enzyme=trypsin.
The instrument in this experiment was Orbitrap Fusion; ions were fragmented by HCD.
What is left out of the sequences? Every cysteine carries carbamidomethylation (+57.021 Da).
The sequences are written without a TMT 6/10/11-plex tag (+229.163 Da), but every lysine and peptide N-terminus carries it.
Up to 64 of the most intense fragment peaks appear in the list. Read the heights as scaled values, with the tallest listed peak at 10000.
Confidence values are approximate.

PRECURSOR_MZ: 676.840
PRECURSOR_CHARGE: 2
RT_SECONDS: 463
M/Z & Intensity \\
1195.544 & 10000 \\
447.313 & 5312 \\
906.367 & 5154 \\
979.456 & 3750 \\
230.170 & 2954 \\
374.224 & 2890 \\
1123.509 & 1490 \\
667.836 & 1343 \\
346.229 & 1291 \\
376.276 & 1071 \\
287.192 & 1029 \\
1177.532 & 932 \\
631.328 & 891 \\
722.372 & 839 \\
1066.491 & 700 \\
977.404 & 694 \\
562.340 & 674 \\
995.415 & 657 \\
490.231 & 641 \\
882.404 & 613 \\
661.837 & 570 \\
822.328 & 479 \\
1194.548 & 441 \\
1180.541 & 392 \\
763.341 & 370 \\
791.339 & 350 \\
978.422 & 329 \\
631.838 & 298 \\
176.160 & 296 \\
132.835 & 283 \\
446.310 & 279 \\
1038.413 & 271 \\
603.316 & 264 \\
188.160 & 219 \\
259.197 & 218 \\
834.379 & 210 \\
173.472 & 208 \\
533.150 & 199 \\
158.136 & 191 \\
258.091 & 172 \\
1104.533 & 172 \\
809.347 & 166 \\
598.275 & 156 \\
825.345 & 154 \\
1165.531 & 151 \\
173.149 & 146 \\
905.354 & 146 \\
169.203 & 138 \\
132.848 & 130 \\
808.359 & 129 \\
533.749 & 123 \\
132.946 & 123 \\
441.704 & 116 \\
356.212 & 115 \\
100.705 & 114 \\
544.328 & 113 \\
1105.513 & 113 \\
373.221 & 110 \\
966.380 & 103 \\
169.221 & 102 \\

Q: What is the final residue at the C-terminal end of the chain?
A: Lysine (K).

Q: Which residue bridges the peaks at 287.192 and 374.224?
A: The observed gap, 87.032, agrees with the residue mass of serine (S), 87.032.

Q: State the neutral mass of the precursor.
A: The m/z less the proton mass (1.00728), all multiplied by 2, is 1351.665 Da.

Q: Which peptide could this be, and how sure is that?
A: GSPCCDAK
ID confidence: high

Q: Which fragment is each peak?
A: whole tag 230.170; internal PC 258.091; a1 259.197; b1 287.192; a2 346.229; b2-H2O 356.212; b2 374.224; y1 376.276; y5++ 441.704; y2 447.313; y6++ 490.231; internal PCCD 533.150; y7++ 533.749; y3-H2O 544.328; y3 562.340; parent-H2O++ 667.836; y4 722.372; a5 763.341; b5 791.339; y5 882.404; b6 906.367; b7 977.404; y6 979.456; y7 1066.491

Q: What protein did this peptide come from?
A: Pherophorin domain-containing protein (CHLRE_17g710300v5, A0A2K3CPL3), residues 99 to 106.

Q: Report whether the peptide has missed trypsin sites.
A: No, none.

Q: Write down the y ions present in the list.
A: y1, y2, y3, y4, y5, y6 and y7.

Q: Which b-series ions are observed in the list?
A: b1, b2, b5, b6 and b7.